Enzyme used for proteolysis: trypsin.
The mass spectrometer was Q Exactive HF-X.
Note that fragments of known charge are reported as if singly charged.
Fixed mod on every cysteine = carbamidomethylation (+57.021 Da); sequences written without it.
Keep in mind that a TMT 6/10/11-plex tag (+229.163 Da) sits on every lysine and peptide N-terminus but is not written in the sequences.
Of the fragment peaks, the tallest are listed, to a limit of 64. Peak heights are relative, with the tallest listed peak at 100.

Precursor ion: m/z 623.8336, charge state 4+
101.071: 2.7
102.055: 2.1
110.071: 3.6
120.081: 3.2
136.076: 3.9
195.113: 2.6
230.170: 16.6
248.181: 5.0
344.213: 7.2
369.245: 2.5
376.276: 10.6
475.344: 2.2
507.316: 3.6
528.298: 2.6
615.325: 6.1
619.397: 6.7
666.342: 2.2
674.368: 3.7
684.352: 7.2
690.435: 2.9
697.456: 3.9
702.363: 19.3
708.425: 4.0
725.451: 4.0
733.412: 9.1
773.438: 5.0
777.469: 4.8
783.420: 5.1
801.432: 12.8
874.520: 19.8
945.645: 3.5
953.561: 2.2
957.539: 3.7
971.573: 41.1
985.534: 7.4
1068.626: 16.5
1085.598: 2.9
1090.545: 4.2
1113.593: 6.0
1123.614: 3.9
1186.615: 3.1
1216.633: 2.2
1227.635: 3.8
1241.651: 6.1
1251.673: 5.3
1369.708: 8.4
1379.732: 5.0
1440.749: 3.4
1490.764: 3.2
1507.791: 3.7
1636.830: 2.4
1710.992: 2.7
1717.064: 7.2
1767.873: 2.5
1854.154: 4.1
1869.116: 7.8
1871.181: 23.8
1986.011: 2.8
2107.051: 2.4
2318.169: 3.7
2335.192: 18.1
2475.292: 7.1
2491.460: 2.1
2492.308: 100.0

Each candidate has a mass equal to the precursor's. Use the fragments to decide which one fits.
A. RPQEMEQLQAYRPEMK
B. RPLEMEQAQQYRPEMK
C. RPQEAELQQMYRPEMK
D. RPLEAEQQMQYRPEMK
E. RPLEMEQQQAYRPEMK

The answer is RPLEMEQQQAYRPEMK, option E. b and y ions with a match: 10 for A, 13 for B, 6 for C, 8 for D and 17 for E.

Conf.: high
Peak annotations: imm Q = 101.07, imm E = 102.06, imm Y = 136.08, intact tag = 230.17, y(1) = 376.28, y(2) = 507.32, a(4) = 697.46, b(4)-NH3 = 708.43, b(4) = 725.45, y(4) = 733.41, a(6) = 957.54, b(6) = 985.53, a(7) = 1085.60, b(7) = 1113.59, y(7) = 1123.61, b(8) = 1241.65, y(8) = 1251.67, b(9) = 1369.71, y(9) = 1379.73, b(10) = 1440.75, y(10)-NH3 = 1490.76, y(10) = 1507.79, y(11) = 1636.83, y(12) = 1767.87, b(14) = 1986.01, y(15) = 2107.05, p = 2492.31